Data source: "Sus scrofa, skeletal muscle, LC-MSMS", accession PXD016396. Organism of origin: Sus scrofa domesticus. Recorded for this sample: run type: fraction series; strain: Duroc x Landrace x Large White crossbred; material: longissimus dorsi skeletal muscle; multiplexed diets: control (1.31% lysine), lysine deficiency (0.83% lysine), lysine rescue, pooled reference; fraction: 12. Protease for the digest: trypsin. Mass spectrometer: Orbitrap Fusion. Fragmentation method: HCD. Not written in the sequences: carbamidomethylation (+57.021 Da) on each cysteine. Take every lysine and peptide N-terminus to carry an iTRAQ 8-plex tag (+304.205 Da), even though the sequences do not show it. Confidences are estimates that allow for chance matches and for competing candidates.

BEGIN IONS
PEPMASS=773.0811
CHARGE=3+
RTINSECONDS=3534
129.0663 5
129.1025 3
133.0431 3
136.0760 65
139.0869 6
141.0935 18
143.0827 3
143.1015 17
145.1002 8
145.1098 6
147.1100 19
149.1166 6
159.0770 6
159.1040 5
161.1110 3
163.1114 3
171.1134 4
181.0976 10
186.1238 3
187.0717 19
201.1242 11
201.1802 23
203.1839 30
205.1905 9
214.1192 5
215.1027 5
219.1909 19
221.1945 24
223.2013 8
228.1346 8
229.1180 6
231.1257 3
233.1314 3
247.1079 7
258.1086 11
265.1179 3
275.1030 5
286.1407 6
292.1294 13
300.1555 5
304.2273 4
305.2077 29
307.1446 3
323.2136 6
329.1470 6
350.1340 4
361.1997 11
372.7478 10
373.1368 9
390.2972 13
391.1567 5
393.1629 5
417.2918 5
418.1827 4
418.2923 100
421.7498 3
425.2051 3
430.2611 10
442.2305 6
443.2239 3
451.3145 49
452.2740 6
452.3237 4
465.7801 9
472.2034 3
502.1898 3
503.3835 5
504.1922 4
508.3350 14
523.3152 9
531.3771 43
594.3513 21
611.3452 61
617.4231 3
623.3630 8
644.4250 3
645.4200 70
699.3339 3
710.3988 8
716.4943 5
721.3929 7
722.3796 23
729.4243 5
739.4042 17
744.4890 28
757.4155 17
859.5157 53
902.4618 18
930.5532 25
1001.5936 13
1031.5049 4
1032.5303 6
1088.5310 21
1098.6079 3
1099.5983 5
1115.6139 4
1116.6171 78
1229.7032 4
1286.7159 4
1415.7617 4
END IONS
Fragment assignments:
y1 +K	451.3145
y2 +C	611.3452
y3 +Q	739.4042
y4 +Y	902.4618
y5 +E	1031.5049
y6 +G	1088.5310
b1 +I	418.2923
b2 +L	531.3771
b3 +N	645.4200
b4 +V	744.4890
b5 +D	859.5157
b6 +A	930.5532
b7 +A	1001.5936
b8 +D	1116.6171
b9 +I	1229.7032
b10 +G	1286.7159
b11 +E	1415.7617
y3-H2O	721.3929
y3-NH3	722.3796
y4-NH3++	443.2239
b8-H2O	1098.6079
b8-NH3	1099.5983
a1	390.2972
a2	503.3835
a3	617.4231
a4	716.4943
int(AA)	143.0827
int(DA-CO)	159.0770
int(IG)	171.1134
int(NV-CO)	186.1238
int(DA)	187.0717
int(DI-CO)	201.1242
int(NV)	214.1192
int(VD)	215.1027
int(LN)	228.1346
int(DI)	229.1180
int(DAA)	258.1086
int(VDA)	286.1407
int(YQ)	292.1294
int(ADI)	300.1555
int(GEY)	350.1340
int(DAAD)	373.1368
int(LNVD)	442.2305
immonium C(cam)	133.0431
immonium Y	136.0760
Assignment: ILNVDAADIGEYQCK
Reliability: 99%
Alternatives: none in contention
Molecular formula: C87[13C]14H165N25[15N]2O32S
Mass error: -1.3 ppm
Share of listed intensity explained: 64%
Bonds covered: 14 of 14
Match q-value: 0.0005
Cleavage: one end was not made by the enzyme